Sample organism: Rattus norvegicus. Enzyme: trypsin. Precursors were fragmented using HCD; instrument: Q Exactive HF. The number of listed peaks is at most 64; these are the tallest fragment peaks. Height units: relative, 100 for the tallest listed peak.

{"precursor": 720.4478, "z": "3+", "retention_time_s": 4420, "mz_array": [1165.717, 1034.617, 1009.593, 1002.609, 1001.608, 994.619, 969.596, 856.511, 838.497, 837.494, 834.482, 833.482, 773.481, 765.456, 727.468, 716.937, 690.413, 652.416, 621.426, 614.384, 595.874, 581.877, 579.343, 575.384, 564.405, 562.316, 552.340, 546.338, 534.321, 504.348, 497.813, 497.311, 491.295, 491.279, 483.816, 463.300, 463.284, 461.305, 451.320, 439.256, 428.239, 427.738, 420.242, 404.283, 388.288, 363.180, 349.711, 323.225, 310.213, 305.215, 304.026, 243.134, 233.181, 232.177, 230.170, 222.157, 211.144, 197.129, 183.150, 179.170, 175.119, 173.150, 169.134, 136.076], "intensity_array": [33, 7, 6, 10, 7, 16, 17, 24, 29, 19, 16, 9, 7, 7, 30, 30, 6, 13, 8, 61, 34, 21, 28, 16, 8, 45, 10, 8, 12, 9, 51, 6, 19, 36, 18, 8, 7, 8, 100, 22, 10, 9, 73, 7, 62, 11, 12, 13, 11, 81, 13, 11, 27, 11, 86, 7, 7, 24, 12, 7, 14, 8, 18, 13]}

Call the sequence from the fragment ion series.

With m/z 720.4478 and charge 3+, the precursor has a neutral mass of 2158.322 Da.

Starting from water plus a proton (19.018), the y series reads from the C-terminus:
y1 451.320: +432.302 = K(+304.21)
y2 614.384: +163.064 = Y
y3 727.468: +113.084 = L/I
y4 856.511: +129.043 = E
y5 969.596: +113.085 = L/I
y7 1165.717: +196.121 = a gap that may be P + V (this step gives no order)
MH+ minus the last y ion: 993.61 = unidentified residues

b series, N-terminal residue first, counted from a proton (1.007):
b1 420.242: +419.235 = D with the terminal +304.21
b2 491.279: +71.037 = A
b3 562.316: +71.037 = A
b4 994.619: +432.303 = K(+304.21)

Reading, N- to C-terminus: [+304.2071]-DAAK[+304.2071]<gap 196.121>LELYK[+304.2071] (unresolved stretches are given as masses). I and L are not distinguished.

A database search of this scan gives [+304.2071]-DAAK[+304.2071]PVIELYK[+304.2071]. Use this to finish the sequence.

The gap of 196.121 is PV, calculated 196.121.
Peptide mass: 2158.318 Da (calculated).

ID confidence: very strong, 99%
Assigned peaks:
m/z 136.076: immonium Y
m/z 169.134: internal-PV-CO
m/z 197.129: internal-PV
m/z 243.134: internal-IE
m/z 305.215: cleaved tag
m/z 310.213: internal-PVI
m/z 420.242: b1
m/z 439.256: internal-PVIE
m/z 451.320: y1
m/z 463.284: a2
m/z 491.279: b2
m/z 497.813: b4++
m/z 504.348: internal-AK[+304.2071]
m/z 534.321: a3
m/z 546.338: b5++
m/z 552.340: internal-PVIEL
m/z 562.316: b3
m/z 575.384: internal-AAK[+304.2071]
m/z 595.874: b6++
m/z 614.384: y2
m/z 652.416: b7++
m/z 716.937: b8++
m/z 727.468: y3
m/z 773.481: b9++
m/z 838.497: y4-H2O
m/z 856.511: y4
m/z 969.596: y5
m/z 994.619: b4
m/z 1165.717: y7